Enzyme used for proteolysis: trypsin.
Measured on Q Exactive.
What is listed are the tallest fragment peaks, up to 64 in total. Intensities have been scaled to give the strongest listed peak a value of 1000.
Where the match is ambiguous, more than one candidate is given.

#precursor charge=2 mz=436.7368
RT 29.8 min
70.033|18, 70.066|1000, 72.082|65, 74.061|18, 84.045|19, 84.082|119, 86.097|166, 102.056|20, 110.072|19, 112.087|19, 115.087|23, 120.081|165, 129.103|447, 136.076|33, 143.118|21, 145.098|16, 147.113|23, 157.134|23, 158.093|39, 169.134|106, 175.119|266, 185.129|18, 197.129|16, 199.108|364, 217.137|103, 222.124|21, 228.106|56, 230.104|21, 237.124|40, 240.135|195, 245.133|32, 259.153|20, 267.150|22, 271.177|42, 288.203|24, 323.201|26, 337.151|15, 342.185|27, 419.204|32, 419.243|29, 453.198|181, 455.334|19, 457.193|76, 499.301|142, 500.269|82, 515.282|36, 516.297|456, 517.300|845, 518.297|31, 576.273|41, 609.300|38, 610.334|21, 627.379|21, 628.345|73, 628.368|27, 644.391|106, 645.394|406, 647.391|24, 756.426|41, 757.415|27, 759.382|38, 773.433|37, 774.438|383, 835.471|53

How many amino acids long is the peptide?
Number of residues: 7.

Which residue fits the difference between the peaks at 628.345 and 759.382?
The gap amounts to 131.037; the matching residue is methionine (M) at residue mass 131.040.

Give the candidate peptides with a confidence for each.
LMEPQVR
How sure: highly likely, 95%

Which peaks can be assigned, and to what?
y1 (175.119), y4 (499.301), y5 (628.345), y6 (759.382), b2 (245.133), y1-NH3 (158.093), y5-H2O (610.334), a2 (217.137), P immonium (70.066), V immonium (72.082), E-H2O immonium (84.045), L/I immonium (86.097), E immonium (102.056), R-NH3 immonium (112.087)

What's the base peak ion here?
For m/z 70.066, the assignment is P immonium: the immonium ion of proline.

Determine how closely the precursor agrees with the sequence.
The m/z calculates to 436.7366, so the error is +0.5 ppm.

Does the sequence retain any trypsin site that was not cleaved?
The peptide contains none.

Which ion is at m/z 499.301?
The peak at m/z 499.301 belongs to y4, i.e. the last 4 residues (PQVR), charge 1+.